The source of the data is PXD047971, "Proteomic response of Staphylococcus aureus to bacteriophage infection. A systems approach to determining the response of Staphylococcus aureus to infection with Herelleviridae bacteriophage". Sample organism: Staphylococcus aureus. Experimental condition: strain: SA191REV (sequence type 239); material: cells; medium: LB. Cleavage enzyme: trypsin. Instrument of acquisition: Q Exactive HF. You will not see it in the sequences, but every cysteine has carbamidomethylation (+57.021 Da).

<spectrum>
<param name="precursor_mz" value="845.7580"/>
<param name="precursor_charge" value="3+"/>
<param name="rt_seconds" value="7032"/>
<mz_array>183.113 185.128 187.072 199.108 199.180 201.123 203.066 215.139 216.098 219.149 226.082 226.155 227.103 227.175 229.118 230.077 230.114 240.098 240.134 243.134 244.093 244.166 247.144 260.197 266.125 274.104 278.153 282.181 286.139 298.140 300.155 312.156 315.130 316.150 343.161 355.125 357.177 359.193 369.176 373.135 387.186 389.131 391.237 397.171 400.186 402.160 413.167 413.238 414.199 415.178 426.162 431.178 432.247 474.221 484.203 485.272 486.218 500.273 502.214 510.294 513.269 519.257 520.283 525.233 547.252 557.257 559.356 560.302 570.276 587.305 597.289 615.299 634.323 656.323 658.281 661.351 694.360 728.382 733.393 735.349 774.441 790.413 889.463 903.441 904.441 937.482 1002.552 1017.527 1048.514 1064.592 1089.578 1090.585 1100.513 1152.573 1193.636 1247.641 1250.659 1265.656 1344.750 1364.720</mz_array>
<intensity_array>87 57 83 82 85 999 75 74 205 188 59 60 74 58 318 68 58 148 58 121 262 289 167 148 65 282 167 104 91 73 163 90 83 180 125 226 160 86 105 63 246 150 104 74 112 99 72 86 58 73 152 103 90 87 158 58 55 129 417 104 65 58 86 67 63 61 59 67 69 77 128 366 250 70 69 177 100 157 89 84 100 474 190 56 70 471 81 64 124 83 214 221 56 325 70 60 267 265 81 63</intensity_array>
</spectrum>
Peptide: DISDALIEQDAVLSQFGVNEIMK
Chance of being right: 0.99
Not ruled out: none found
Modified residues: none
Molecular formula: C110H179N27O39S
Calculated mass: 2534.2574 Da
Precursor mass error: -2.1 ppm
Explained intensity: 62%
Bonds covered: 17 of 22
Measured neutral mass: 2534.252 Da
Fragment assignments:
| m/z | ion |
|---|---|
| 201.123 | a(2) |
| 790.413 | y(7) |
| 937.482 | y(8) |
| 502.214 | b(5) |
| 615.299 | b(6) |
| 1152.573 | y(10) |
| 229.118 | b(2) |
| 274.104 | int(SDA) |
| 1265.656 | y(11) |
| 244.093 | int(QD) |
| 634.323 | y(5) |
| 387.186 | int(ISDA) |
| 355.125 | int(EQD-H2O) |
| 216.098 | int(SQ) |
| 316.150 | b(3) |
| 278.153 | y(2) |
| 300.155 | int(DAL) |
| 357.177 | int(NEI) |
| 484.203 | b(5)-H2O |
| 728.382 | b(7) |
| 597.289 | b(6)-H2O |
| 343.161 | int(VNE) |
| 1048.514 | y(9)-NH3 |
| 243.134 | int(IE) |
| 400.186 | int(GVNE) |
| 391.237 | y(3) |
| 431.178 | b(4) |
| 286.139 | int(DAV) |
| 733.393 | y(6) |
| 474.221 | a(5) |
| 413.238 | int(DALI) |
| 520.283 | y(4) |
| 199.180 | int(LI-CO) |
| 187.072 | int(DA) |
| 315.130 | int(QDA) |
| 587.305 | a(6) |
| 203.066 | int(SD) |
| 215.139 | int(IE-CO) |
| 298.140 | b(3)-H2O |
| 413.167 | b(4)-H2O |
| 904.441 | y(16)^2+ |
| 1017.527 | y(18)^2+ |
| 1364.720 | y(12) |
| 373.135 | int(EQD) |
| 1247.641 | y(11)-H2O |
| 227.175 | int(LI) |
| 414.199 | int(QDAV) |
| 185.128 | int(AL) |
| 1100.513 | b(10) |
| 486.218 | int(IEQD) |
Looks chimeric with: FVASQMAPAILDTVSLDITQGDIK (3+), giving b(2) 247.144, y(2) 260.197, y(4) 432.247, y(5) 560.302, y(6) 661.351, b(7) 735.349, y(7) 774.441, y(8) 889.463, b(9) 903.441, y(9) 1002.552, y(10) 1089.578